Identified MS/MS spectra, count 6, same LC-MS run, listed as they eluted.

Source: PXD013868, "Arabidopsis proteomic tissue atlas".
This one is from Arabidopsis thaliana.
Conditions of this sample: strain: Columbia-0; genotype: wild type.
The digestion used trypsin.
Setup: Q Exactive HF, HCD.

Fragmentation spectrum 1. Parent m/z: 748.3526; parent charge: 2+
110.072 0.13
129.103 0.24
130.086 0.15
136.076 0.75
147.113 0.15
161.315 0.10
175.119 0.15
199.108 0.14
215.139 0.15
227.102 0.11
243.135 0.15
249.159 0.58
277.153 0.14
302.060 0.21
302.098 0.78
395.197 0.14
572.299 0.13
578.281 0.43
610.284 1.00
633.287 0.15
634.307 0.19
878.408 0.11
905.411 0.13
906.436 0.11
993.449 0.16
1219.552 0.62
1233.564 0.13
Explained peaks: y11(2+) at 610.284; imm(Y) at 136.076; y11 at 1219.552; a2 at 249.159; y11-CH4SO(2+) at 578.281; y1-H2O at 129.103; y9 at 993.449; y1-NH3 at 130.086; int. LT at 215.139; y1 at 147.113; b2 at 277.153; y3 at 395.197; int. PE-CO at 199.108; int. PE at 227.102
Sequence: LYPEDESGPLTM[+15.9949]K
Estimated probability: 0.90
Also possible: -

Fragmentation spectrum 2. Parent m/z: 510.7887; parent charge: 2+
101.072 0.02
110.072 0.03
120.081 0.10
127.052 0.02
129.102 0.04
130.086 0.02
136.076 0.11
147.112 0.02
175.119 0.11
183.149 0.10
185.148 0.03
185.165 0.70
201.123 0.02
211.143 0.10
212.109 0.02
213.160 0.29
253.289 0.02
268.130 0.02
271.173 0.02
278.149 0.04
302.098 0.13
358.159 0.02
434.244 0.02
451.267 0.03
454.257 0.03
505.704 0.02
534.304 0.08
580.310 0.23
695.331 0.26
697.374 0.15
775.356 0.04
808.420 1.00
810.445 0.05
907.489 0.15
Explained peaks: y6 at 808.420; a2 at 185.165; b2 at 213.160; y5 at 695.331; y4 at 580.310; y7 at 907.489; y1 at 175.119; imm(Y) at 136.076; y3 at 451.267; int. LDE at 358.159; y3-NH3 at 434.244
Sequence: IVLDEYLR
Estimated probability: 0.99
Also possible: -

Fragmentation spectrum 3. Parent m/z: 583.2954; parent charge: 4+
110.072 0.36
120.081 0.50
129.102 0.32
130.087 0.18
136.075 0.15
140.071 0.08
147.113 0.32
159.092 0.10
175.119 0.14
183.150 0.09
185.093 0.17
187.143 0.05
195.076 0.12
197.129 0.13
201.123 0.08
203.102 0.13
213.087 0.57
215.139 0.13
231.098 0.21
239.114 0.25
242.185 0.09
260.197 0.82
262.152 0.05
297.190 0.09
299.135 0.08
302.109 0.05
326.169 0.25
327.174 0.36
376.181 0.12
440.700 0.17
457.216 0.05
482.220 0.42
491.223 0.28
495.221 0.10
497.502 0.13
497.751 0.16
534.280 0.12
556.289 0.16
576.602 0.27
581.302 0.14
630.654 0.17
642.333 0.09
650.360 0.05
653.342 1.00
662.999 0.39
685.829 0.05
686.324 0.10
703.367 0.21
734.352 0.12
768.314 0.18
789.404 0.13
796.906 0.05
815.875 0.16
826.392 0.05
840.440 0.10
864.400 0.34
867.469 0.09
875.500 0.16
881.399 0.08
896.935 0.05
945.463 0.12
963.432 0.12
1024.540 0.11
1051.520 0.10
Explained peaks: y2 at 260.197; b2-H2O at 213.087; imm(F) at 120.081; y17(3+) at 662.999; imm(H) at 110.072; y1-H2O at 129.102; y1 at 147.113; b3-H2O at 326.169; b2 at 231.098; y12(2+) at 703.367; y1-NH3 at 130.087; y16(3+) at 630.654; y17(4+) 13C at 497.751; y10(2+) at 581.302; y17(4+) at 497.502; a2 at 203.102; y16(2+) at 945.463; y9 at 1024.540; imm(W) at 159.092; int. HLED at 495.221; y2-H2O at 242.185; int. PSN at 299.135; y15(2+) at 896.935
Sequence: ETLPPSNWPFHGNVHLEDLK
Estimated probability: 0.90
Also possible: -

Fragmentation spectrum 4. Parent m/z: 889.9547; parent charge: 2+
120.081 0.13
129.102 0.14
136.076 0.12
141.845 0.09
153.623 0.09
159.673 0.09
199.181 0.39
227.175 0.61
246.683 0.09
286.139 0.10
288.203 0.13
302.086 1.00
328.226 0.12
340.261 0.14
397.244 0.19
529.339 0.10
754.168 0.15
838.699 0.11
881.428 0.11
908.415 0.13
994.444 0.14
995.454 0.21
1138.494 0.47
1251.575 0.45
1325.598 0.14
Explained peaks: b2 at 227.175; y10 at 1138.494; y11 at 1251.575; a2 at 199.181; b4-H2O at 397.244; y1-H2O at 129.102; y8 at 908.415; precursor-NH3(2+) at 881.428; int. DGL at 286.139
Sequence: LLSTLLTEM[+15.9949]DGLEEAK
Estimated probability: 0.90
Also possible: -

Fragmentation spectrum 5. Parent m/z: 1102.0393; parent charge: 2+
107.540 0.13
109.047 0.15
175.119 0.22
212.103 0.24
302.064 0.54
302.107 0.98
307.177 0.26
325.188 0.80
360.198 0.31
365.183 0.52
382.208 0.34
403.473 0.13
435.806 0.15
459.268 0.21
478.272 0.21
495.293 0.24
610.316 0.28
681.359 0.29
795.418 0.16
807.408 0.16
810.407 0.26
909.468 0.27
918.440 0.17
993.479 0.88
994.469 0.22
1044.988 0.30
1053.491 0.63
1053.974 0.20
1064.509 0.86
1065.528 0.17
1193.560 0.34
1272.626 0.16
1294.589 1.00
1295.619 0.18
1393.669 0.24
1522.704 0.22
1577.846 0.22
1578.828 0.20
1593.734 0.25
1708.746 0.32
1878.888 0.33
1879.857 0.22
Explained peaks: y12 at 1294.589; y9 at 993.479; y10 at 1064.509; b3 at 325.188; b4-NH3 at 365.183; b4 at 382.208; y11 at 1193.560; y18 at 1878.888; y3 at 360.198; b7 at 681.359; b6 at 610.316; b9 at 909.468; b8 at 810.407; b3-H2O at 307.177; y15 at 1593.734; b2 at 212.103; b5 at 495.293; y13 at 1393.669; y1 at 175.119; y14 at 1522.704; y4 at 459.268; b5-NH3 at 478.272; y8-H2O at 918.440; y7 at 807.408
Sequence: NPLGLDAEVTEAGENFSVGQR
Estimated probability: 0.99
Also possible: -

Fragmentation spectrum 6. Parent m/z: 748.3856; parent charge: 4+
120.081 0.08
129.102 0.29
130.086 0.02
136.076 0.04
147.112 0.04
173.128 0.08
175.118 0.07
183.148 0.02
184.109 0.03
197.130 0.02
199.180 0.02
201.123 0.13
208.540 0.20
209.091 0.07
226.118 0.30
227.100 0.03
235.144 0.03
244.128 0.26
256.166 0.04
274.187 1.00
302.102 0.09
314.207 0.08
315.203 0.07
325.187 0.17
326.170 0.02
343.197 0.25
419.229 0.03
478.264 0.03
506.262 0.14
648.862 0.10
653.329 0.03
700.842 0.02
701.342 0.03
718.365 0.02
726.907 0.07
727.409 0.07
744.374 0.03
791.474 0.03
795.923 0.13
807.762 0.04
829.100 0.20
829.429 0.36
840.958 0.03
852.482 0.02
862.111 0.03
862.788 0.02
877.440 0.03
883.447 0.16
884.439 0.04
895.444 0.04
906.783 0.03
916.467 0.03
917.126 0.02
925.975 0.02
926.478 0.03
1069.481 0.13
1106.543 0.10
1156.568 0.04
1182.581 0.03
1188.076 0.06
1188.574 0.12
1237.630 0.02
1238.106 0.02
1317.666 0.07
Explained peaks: y2 at 274.187; y20(3+) 13C at 829.429; b2-H2O at 226.118; b2 at 244.128; b3 at 343.197; y20(3+) at 829.100; b3-H2O at 325.187; y21(3+) at 883.447; b4 at 506.262; y12(2+) at 795.923; imm(F) at 120.081; a3 at 315.203; y1 at 175.118; imm(Y) at 136.076; b2-NH3 at 227.100; a4 at 478.264; y22(3+) at 916.467; b12(2+) 13C at 701.342; y14(2+) 13C at 926.478; b3-NH3 at 326.170; b12(2+) at 700.842; y14(2+) at 925.975
Sequence: DKVYPEGTHLM[+15.9949]IPWFERPIIYDVR
Estimated probability: 0.90
Also possible: -